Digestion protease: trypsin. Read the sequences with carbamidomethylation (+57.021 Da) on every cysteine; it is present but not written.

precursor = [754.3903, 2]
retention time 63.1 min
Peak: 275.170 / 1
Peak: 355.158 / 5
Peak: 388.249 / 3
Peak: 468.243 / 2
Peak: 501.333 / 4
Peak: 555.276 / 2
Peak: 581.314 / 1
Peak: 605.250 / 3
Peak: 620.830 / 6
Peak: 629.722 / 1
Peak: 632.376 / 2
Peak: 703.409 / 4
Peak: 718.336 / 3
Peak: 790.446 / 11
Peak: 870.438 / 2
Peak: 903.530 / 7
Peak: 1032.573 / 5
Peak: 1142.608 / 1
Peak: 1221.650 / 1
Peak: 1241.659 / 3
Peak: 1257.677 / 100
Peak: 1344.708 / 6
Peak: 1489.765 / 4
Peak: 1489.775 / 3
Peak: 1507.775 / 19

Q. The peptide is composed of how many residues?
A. Residue count: 13.

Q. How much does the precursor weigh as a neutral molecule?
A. Take the m/z, subtract 1.00728, multiply what remains by 2, and you get 1506.766 Da.

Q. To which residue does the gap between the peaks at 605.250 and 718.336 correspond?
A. The interval measures 113.086 and matches leucine or isoleucine (L/I), residue mass 113.084.

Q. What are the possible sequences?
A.
1. YSPQEISAMILQK	very strong, 99%

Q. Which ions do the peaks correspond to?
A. 275.17 y2 +QK, 388.25 y3 +L, 501.33 y4 +I, 632.38 y5 +M, 703.41 y6 +A, 790.45 y7 +S, 903.53 y8 +I, 1032.57 y9 +E, 1257.68 y11 +PQ, 1344.71 y12 +S, 605.25 b5, 718.34 b6 +I, 1142.61 y10-H2O, 620.83 y11-NH3²⁺, 1507.78 precursor, 355.16 internal PQE, 468.24 internal PQEI, 555.28 internal PQEIS

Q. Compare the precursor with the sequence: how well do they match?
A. Calc. m/z 754.3949, error -6.1 ppm.